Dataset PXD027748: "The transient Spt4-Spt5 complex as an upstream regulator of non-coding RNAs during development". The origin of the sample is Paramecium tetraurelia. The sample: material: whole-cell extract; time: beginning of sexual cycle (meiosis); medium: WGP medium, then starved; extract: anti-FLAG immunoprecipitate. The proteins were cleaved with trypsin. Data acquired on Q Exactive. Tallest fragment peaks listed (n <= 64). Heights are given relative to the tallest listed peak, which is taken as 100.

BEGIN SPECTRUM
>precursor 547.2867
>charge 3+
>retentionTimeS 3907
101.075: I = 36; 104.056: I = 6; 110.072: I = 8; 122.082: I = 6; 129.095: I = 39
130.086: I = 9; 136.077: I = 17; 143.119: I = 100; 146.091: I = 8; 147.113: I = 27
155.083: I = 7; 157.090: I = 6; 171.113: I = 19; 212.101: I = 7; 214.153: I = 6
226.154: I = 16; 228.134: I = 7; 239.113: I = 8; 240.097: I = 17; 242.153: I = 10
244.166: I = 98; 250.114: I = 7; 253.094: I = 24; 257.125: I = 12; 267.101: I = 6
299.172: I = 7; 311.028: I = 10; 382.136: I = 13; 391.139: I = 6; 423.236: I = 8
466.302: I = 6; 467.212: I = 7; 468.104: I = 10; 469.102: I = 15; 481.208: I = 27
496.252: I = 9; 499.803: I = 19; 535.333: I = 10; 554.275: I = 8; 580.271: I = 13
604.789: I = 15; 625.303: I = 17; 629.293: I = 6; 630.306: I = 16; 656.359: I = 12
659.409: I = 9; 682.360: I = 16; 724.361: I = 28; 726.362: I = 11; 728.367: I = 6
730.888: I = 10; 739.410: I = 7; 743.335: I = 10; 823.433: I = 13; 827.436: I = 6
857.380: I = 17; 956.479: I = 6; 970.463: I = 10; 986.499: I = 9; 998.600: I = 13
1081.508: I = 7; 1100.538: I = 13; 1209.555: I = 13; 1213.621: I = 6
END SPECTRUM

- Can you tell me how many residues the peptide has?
  Number of residues: 14.

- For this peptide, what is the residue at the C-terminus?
  Residue: lysine (K).

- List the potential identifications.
  * GIQQINYVVEHDPK - confident

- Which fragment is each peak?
  147.113 y1; 244.166 y2; 496.252 y4; 625.303 y5; 724.361 y6; 823.433 y7; 986.499 y8; 1100.538 y9; 1213.621 y10; 171.113 b2; 299.172 b3; 130.086 y1-NH3; 226.154 y2-H2O; 726.362 y12-H2O 2+; 143.119 a2; 228.134 internal-IN; 242.153 internal-IQ; 253.094 internal-HD; 257.125 internal-QQ; 382.136 internal-EHD; 481.208 internal-VEHD; 110.072 immonium H; 136.077 immonium Y

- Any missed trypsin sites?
  It has none.

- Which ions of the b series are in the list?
  b2 and b3.

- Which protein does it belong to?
  succinate dehydrogenase (GSPATT00018337001, A0DM52), residues 40 to 53; number of other genes with the same peptide: 3.

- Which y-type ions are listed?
  y1, y2, y4, y5, y6, y7, y8, y9 and y10.